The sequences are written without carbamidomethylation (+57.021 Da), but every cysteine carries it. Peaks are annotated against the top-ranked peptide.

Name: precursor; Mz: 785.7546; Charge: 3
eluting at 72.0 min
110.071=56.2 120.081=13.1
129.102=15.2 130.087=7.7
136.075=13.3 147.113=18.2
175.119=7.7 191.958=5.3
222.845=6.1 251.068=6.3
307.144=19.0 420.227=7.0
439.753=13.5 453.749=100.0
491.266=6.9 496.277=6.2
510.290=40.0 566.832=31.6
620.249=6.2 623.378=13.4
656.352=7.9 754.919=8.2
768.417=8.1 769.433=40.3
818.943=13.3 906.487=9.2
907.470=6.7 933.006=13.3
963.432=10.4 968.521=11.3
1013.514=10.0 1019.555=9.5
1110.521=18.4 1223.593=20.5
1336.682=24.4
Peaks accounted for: 110.071 -> Imm-H; 120.081 -> Imm-F; 129.102 -> y1-H2O+; 130.087 -> y1-NH3+; 147.113 -> y1+; 307.144 -> y2+; 420.227 -> y3+; 453.749 -> b9++; 491.266 -> y4+; 510.290 -> b10++; 566.832 -> b11++; 623.378 -> b12++; 656.352 -> b7+; 769.433 -> b8+; 818.943 -> b15++; 906.487 -> b9+; 933.006 -> b17++; 963.432 -> y8+; 968.521 -> b18++; 1110.521 -> y9+; 1223.593 -> y10+; 1336.682 -> y11+
Peptide: RLGANSGLHIIIFDEIDAICK (high, 99%)
Error: +0.1 ppm; Intensity explained: 82%; Bonds covered: 12 of 20; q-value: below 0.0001; Neutral mass: 2354.242 Da; Order not shown by the fragments: R1-G7, D14-E15, I16-D17

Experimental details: The study covers Homo sapiens and Mus musculus. Conditions of this sample: strain: C57BL/6; material: cerebellum; genotype: Sacs knockout; extract: whole tissue lysate (8 M urea); method: Orbitrap Exploris 480. Proteins were proteolysed with trypsin. MS2 fragmentation method: HCD.